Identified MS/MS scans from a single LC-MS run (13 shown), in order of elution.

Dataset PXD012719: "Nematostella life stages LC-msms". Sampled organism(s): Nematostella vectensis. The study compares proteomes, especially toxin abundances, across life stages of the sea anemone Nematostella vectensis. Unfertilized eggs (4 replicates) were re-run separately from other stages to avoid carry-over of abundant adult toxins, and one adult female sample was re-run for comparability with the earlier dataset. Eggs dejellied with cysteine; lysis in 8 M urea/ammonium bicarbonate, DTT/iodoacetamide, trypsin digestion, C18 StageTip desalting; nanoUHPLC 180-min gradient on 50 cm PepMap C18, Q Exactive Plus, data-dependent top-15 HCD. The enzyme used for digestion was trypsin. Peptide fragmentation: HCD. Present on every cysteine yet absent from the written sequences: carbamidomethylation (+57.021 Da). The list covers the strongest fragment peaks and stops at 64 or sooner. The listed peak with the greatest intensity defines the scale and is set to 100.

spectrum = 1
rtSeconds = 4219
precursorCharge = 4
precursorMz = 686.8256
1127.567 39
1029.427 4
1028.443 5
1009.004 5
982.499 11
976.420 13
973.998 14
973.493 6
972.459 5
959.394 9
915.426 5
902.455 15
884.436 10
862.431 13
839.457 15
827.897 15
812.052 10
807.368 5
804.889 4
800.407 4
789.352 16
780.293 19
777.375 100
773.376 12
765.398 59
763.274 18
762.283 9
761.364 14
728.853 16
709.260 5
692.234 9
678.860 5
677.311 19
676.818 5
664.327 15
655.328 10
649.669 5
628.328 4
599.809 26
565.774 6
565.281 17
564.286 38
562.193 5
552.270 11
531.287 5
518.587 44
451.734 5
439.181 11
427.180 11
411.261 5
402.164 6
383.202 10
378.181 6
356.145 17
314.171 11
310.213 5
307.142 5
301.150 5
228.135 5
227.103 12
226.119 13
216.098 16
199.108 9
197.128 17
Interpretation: NTDACFAPVLTPEEAPQHPHNIER selected as M+1
Assignment confidence: almost certain, 99%
Chemical formula: C118H179N35O39S
Share of listed intensity explained: 76%
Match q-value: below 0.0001
Order not shown by the fragments: N1-T2, D3-A4, P8-V9, P16-Q17, P19-H20, N21-R24
Annotated peaks:
mz,ion
197.128,internal-PV
199.108,internal-TP
216.098,b2
226.119,internal-PQ
227.103,internal-PE
228.135,internal-NI
310.213,internal-PVL
356.145,internal-PEE
383.202,y6^2
402.164,b4
411.261,internal-PVLT
427.180,internal-PEEA
451.734,y7^2
518.587,y13^3
531.287,y4
552.270,y14^3
562.193,b5
564.286,y9^2
599.809,y10^2
655.328,y17^3
664.327,y11^2
692.234,b6-NH3
709.260,b6
728.853,y12^2
762.283,b7-H2O
763.274,b7-NH3
765.398,y6
777.375,y13^2
780.293,b7
827.897,y14^2
884.436,y15^2
902.455,y7
959.394,b9-NH3
973.493,y17-H2O^2
973.998,y17-NH3^2
976.420,b9
982.499,y17^2
1009.004,y18-H2O^2
1127.567,y9

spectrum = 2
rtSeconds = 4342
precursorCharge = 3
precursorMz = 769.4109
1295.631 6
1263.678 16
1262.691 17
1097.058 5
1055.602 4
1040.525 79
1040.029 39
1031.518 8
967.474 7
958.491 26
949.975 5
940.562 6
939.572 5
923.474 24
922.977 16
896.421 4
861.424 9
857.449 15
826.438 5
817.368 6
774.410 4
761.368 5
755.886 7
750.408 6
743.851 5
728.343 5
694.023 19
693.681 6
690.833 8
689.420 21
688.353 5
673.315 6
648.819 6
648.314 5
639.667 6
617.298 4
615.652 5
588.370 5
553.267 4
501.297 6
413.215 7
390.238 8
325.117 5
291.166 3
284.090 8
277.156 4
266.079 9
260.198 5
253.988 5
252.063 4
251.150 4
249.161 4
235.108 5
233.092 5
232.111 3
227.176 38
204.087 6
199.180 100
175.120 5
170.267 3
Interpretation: LIYAMNTHVHADHITGTGLLK selected as M+1
Assignment confidence: highly likely, 90%
Chemical formula: C103H165N29O29S
Share of listed intensity explained: 65%
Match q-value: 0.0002
Order not shown by the fragments: N6-V9, H10-D12, H13-I14, G16-L19, L20-K21
Annotated peaks:
mz,ion
199.180,a2
227.176,b2
235.108,internal-YA
249.161,internal-IY-CO
251.150,internal-HI
260.198,y2
277.156,internal-IY
390.238,b3
588.370,y6
688.353,b6-H2O
689.420,y7
743.851,b13-NH3^2
857.449,y16^2
922.977,y17^2
923.474,y17^2+i
939.572,y9
949.975,y18-NH3^2
958.491,y18^2
1031.518,y19-NH3^2
1040.029,y19^2
1040.525,y19^2+i
1262.691,y12

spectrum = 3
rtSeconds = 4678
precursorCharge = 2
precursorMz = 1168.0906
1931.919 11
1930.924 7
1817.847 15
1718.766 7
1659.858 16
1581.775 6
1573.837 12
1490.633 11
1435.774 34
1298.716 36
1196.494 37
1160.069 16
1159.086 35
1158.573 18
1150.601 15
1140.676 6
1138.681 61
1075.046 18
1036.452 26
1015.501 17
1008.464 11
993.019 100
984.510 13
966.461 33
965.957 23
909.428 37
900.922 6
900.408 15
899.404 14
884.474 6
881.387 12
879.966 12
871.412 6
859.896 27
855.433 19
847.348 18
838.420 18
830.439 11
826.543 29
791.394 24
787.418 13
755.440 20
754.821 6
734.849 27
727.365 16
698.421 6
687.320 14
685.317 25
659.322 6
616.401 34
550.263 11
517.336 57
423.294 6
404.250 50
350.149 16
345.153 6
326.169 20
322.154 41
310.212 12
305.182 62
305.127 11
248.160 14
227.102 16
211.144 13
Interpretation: WYPEVSHHCPNTPIVLVGTK selected as M+1
Assignment confidence: almost certain, 99%
Chemical formula: C107H160N28O29S
Share of listed intensity explained: 78%
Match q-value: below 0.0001
Order not shown by the fragments: W1-Y2, P3-E4, S6-H7, P10-T12, P13-I14, T19-K20
Annotated peaks:
mz,ion
211.144,internal-PI
227.102,internal-PE
248.160,y2
305.182,y3
310.212,internal-PIV
322.154,a2
326.169,internal-PEV
350.149,b2
404.250,y4
423.294,internal-PIVL
517.336,y5
550.263,internal-PEVSH
616.401,y6
687.320,internal-PEVSHH
754.821,b12^2
826.543,y8
830.439,y15^2
859.896,b14^2
871.412,a7
879.966,y16^2
881.387,b7-H2O
899.404,b7
900.408,b15-H2O^2
900.922,b15-NH3^2
909.428,b15^2
965.957,b16^2
966.461,b16^2+i
984.510,y18-NH3^2
993.019,y18^2
1008.464,a8
1015.501,b17^2
1036.452,b8
1138.681,y11
1158.573,precursor-H2O^2
1159.086,precursor-NH3^2
1196.494,b9
1298.716,y12
1435.774,y13
1490.633,b12-H2O
1659.858,y15
1718.766,b14
1817.847,b15
1930.924,b16
1931.919,b16+i

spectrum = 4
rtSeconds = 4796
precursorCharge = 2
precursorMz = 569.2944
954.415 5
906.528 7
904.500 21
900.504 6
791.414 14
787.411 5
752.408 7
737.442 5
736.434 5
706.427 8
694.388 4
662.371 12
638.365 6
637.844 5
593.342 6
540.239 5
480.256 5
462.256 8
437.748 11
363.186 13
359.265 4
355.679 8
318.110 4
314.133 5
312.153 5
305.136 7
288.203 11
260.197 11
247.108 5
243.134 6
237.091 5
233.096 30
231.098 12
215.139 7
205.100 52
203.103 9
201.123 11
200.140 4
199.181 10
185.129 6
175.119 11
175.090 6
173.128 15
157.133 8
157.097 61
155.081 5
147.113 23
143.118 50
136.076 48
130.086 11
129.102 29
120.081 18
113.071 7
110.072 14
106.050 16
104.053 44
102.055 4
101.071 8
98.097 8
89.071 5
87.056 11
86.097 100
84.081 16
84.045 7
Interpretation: TMLESIVSEK selected as M+1
Assignment confidence: highly likely, 90%
Chemical formula: C48H85N11O18S
Share of listed intensity explained: 43%
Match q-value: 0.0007
Order not shown by the fragments: T1-M2, S5-I6, S8-E9
Annotated peaks:
mz,ion
84.045,immonium E-H2O
84.081,immonium K-NH3
86.097,immonium L/I
102.055,immonium E
104.053,immonium M
129.102,y1-H2O
130.086,y1-NH3
147.113,y1
205.100,a2
233.096,b2
363.186,y3
462.256,y4
662.371,y6
791.414,y7
904.500,y8

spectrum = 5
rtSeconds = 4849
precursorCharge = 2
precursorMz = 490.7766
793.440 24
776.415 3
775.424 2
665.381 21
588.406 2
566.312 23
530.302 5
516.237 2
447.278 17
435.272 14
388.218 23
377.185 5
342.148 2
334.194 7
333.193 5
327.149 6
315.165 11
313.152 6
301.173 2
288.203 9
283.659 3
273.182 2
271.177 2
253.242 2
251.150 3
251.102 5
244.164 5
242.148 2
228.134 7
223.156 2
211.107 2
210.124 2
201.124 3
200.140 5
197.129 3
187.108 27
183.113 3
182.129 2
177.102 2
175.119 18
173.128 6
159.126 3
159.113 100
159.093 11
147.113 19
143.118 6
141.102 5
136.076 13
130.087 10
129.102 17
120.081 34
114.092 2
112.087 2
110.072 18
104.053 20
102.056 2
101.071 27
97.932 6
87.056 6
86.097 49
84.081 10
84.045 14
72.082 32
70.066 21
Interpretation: SVQVMFIR selected as M+1
Assignment confidence: almost certain, 99%
Chemical formula: C44H74N12O11S
Share of listed intensity explained: 62%
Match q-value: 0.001
Order not shown by the fragments: S1-V2
Annotated peaks:
mz,ion
72.082,immonium V
84.045,immonium Q-NH3
86.097,immonium L/I
101.071,immonium Q
104.053,immonium M
112.087,immonium R-NH3
120.081,immonium F
159.113,a2
175.119,y1
187.108,b2
200.140,internal-VQ-CO
228.134,internal-VQ
271.177,y2-NH3
283.659,y4^2
288.203,y2
315.165,b3
333.193,y5^2
435.272,y3
566.312,y4
665.381,y5
776.415,y6-NH3
793.440,y6

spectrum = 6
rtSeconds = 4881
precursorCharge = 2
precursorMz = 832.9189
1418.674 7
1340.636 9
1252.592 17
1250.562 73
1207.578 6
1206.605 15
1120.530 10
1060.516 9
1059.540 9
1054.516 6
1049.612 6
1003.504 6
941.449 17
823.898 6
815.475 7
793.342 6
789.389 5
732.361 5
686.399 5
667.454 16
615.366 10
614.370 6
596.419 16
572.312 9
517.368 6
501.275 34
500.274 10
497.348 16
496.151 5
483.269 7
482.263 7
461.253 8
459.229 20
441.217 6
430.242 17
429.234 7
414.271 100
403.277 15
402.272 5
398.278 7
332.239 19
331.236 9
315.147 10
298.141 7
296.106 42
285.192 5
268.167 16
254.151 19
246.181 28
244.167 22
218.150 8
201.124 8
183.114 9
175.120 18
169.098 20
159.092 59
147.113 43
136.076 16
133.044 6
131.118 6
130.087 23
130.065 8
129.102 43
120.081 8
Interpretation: LSAWFGGMREDPAVK selected as M+1
Assignment confidence: highly likely, 90%
Chemical formula: C75H114N20O21S
Share of listed intensity explained: 49%
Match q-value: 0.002
Order not shown by the fragments: L1-S2, A3-W4, F5-D11, P12-A13
Annotated peaks:
mz,ion
120.081,immonium F
129.102,y1-H2O
130.087,y1-NH3
147.113,y1
159.092,immonium W
169.098,internal-PA
183.114,b2-H2O
201.124,b2
244.167,a3
246.181,y2
254.151,b3-H2O
268.167,internal-PAV
414.271,y4
732.361,y13^2
823.898,precursor-NH3^2
1206.605,y11
1250.562,b11

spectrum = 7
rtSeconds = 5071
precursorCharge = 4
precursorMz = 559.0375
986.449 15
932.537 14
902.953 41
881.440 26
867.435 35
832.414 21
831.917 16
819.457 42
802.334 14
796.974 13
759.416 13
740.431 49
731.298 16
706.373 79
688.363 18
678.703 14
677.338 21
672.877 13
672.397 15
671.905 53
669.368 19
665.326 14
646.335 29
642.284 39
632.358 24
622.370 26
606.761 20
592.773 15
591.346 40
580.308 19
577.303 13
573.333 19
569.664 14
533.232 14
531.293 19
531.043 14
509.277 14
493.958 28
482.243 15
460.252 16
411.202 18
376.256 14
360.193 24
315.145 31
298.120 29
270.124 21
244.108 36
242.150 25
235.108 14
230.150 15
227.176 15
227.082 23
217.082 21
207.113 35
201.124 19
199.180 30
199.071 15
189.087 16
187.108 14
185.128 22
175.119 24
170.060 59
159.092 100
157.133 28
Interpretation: WGALAAGTCHGFALLDTNTKK selected as M+1
Assignment confidence: almost certain, 99%
Chemical formula: C99H154N28O29S
Share of listed intensity explained: 34%
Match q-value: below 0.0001
Order not shown by the fragments: W1-G2, G7-A13, T17-N18, T19-K21
Annotated peaks:
mz,ion
159.092,immonium W
242.150,internal-GAL
244.108,b2
315.145,b3
376.256,y3
573.333,y5-H2O
591.346,y5
688.363,y6-H2O
706.373,y6
819.457,y7
831.917,y15^2
832.414,y15^2+i
867.435,y16^2
902.953,y17^2
932.537,y8

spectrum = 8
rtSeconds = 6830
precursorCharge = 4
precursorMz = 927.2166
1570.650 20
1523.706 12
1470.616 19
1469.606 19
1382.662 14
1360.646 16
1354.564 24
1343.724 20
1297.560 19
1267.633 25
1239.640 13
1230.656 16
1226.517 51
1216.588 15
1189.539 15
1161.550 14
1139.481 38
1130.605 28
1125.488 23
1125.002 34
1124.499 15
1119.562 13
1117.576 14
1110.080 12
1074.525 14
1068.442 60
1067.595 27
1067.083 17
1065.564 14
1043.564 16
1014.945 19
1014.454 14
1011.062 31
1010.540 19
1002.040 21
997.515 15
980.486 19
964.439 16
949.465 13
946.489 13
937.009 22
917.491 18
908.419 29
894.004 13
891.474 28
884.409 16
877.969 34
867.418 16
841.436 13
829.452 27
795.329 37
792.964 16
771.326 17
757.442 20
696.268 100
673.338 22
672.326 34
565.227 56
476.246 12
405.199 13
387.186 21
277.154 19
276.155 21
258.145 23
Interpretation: LKPAFIRPFGTITAANSSFLTDGASACLVMCEEK selected as M+3
Assignment confidence: highly likely, 95%
Chemical formula: C163H260N42O50S3
Share of listed intensity explained: 47%
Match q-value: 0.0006
Order not shown by the fragments: L1-A14, N16-S18, E33-K34
Annotated peaks:
mz,ion
258.145,y2-H2O
276.155,y2
387.186,y3-H2O
405.199,y3
565.227,y4
696.268,y5
757.442,b14^2
792.964,b15^2
795.329,y6
908.419,y7
937.009,b18^2
1002.040,b19-NH3^2
1010.540,b19^2
1067.083,b20^2
1068.442,y8
1139.481,y9
1226.517,y10
1230.656,b24-NH3^2
1297.560,y11
1354.564,y12
1469.606,y13
1470.616,y13+i
1570.650,y14

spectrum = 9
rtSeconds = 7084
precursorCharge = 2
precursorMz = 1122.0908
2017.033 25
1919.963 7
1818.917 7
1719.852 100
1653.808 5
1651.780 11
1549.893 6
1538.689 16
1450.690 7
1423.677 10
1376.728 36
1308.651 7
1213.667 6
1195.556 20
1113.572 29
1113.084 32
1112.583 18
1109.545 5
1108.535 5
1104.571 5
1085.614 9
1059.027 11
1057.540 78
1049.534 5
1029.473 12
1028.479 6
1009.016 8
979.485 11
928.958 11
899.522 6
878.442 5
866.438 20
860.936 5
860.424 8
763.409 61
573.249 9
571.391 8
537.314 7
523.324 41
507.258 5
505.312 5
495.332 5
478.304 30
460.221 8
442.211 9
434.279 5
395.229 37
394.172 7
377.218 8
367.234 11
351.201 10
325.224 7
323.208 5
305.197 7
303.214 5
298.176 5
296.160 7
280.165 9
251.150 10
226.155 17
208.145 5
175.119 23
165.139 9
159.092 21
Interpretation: KPPTVPMDYQWAQELGLIR selected as M+1
Assignment confidence: almost certain, 99%
Chemical formula: C103H160N26O28S
Share of listed intensity explained: 58%
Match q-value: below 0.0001
Order not shown by the fragments: P6-D8, A12-E14, L15-I18
Annotated peaks:
mz,ion
159.092,immonium W
175.119,y1
208.145,b2-H2O
226.155,b2
280.165,internal-PTV-H2O
296.160,internal-PPT
298.176,internal-PTV
305.197,b3-H2O
323.208,b3
395.229,internal-PPTV
495.332,a5
505.312,b5-H2O
523.324,b5
571.391,y5
860.424,y14^2
866.438,b8
899.522,y8
1009.016,y17^2
1057.540,y18^2
1085.614,y9
1112.583,precursor-H2O^2
1113.084,precursor-NH3^2
1213.667,y10
1376.728,y11
1719.852,y14
1818.917,y15
1919.963,y16
2017.033,y17

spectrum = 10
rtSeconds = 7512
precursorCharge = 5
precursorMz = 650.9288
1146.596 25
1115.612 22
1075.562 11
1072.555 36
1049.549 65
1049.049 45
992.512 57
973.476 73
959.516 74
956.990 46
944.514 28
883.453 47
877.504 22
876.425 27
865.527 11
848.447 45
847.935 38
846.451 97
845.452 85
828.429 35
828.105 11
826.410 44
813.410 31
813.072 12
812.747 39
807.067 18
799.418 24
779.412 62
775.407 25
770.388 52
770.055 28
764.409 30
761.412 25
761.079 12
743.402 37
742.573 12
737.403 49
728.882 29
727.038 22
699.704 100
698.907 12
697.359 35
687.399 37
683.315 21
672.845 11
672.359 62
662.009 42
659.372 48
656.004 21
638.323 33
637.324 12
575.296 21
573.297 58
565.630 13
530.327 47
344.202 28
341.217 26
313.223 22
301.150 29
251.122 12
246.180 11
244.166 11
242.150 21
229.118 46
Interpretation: NSVTDSYSNAILAFAHTIAGHADRDVYIAR selected as M+2
Assignment confidence: highly likely, 85%
Lower-ranked matches: other, less likely, 15%
Chemical formula: C142H218N42O46
Share of listed intensity explained: 32%
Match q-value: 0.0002
Order not shown by the fragments: N1-V3, T4-Y7, S8-N9, I18-R30
Annotated peaks:
mz,ion
242.150,internal-IAG
301.150,b3
565.630,y15^3
638.323,y17^3
662.009,y18^3
699.704,y19^3
728.882,y13^2
737.403,y20^3
761.079,y21^3
761.412,y21^3+i
779.412,y14^2
828.105,y23^3
847.935,y15^2
883.453,y16^2
956.990,y17^2
992.512,y18^2
1049.049,y19^2
1049.549,y19^2+i

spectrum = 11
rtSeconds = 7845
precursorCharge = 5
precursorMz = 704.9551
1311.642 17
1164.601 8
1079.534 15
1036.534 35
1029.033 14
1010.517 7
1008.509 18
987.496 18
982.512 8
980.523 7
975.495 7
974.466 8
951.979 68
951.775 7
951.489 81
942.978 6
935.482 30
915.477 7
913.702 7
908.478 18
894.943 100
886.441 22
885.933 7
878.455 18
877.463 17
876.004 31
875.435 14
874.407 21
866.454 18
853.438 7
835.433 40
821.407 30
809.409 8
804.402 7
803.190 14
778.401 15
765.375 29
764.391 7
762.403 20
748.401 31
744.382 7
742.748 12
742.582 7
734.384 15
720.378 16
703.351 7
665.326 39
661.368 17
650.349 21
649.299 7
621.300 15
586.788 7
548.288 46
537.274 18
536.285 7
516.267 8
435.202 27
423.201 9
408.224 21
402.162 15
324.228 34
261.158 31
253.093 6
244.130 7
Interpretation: KLADQCTGLQGFLIFHSFGGGTGSGFSSLLMER selected as M+2
Assignment confidence: highly likely, 90%
Chemical formula: C156H240N42O47S2
Share of listed intensity explained: 18%
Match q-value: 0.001
Order not shown by the fragments: K1-G8, Q10-G11, F12-H16, S17-G25, M31-R33
Annotated peaks:
mz,ion
435.202,y3
548.288,y4
586.788,b11^2
661.368,y5
748.401,y6
764.391,b14-H2O^2
835.433,y7
874.407,b8
915.477,b16^2
982.512,y8
987.496,b9

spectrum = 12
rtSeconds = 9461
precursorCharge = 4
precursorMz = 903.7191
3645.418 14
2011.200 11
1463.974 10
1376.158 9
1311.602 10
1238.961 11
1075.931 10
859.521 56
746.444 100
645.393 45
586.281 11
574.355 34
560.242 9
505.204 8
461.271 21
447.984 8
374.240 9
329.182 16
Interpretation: SQIQEFVDYYGTAGVQHIALNTSDIITAISNLK selected as M+2
Assignment confidence: highly likely, 85%
Lower-ranked matches: other, less likely, 15%
Chemical formula: C161H253N41O53
Share of listed intensity explained: 77%
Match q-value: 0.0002
Order not shown by the fragments: S1-I3, Q4-E5, F6-I25, N31-K33
Annotated peaks:
mz,ion
329.182,b3
374.240,y3
461.271,y4
574.355,y5
586.281,b5
645.393,y6
746.444,y7
859.521,y8
1376.158,b25^2

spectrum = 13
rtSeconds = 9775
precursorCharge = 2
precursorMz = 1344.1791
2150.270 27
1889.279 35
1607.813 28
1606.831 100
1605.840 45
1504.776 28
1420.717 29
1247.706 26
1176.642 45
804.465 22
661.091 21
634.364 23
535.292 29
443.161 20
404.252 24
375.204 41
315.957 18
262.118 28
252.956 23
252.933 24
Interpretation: FNLYQDDAITGEAAGLAMGLVMLGSK selected as M+2
Assignment confidence: highly likely, 90%
Chemical formula: C118H189N29O38S2
Share of listed intensity explained: 65%
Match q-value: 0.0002
Order not shown by the fragments: F1-N2, Y4-I9, G11-A13, G15-M18, G19-L20, L23-K26
Annotated peaks:
mz,ion
262.118,b2
375.204,b3
404.252,y4
535.292,y5
634.364,y6
804.465,y8
1176.642,y12
1247.706,y13
1504.776,y16
1605.840,y17
1606.831,y17+i